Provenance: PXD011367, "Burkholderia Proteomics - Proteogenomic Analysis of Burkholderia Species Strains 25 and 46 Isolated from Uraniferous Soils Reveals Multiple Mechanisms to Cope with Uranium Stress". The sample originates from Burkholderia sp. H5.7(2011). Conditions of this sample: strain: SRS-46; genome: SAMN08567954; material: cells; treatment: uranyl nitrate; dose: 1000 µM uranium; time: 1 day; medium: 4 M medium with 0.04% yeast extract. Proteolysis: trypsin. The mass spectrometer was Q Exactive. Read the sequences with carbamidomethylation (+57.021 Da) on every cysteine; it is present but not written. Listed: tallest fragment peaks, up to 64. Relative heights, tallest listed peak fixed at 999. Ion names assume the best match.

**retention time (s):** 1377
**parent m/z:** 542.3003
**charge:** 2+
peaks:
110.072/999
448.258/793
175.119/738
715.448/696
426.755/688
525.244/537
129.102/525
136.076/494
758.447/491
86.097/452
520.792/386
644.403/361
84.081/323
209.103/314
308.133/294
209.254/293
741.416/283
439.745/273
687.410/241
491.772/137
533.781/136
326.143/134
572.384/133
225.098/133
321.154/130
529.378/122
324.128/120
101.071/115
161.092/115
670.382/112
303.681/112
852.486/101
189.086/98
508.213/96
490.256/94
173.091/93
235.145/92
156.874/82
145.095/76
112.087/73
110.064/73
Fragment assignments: 175.119 -> y1; 572.384 -> y4; 687.410 -> y5; 758.447 -> y6; 448.258 -> y7++; 491.772 -> y8++; 189.086 -> b2; 326.143 -> b3; 670.382 -> y5-NH3; 741.416 -> y6-NH3; 439.745 -> y7-NH3++; 308.133 -> b3-H2O; 161.092 -> a2; 533.781 -> p-NH3++; 209.103 -> int. HA; 225.098 -> int. SH; 324.128 -> int. HAD; 86.097 -> imm(L/I); 110.072 -> imm(H); 112.087 -> imm(R-NH3)
ID: TSHADLIK[+43.0058]R (prob. 85%) / none of these (prob. 15%)
Bonds covered: 6 of 8
Measured neutral mass: 1082.586 Da
Order not fixed by the main ion series: L6-K8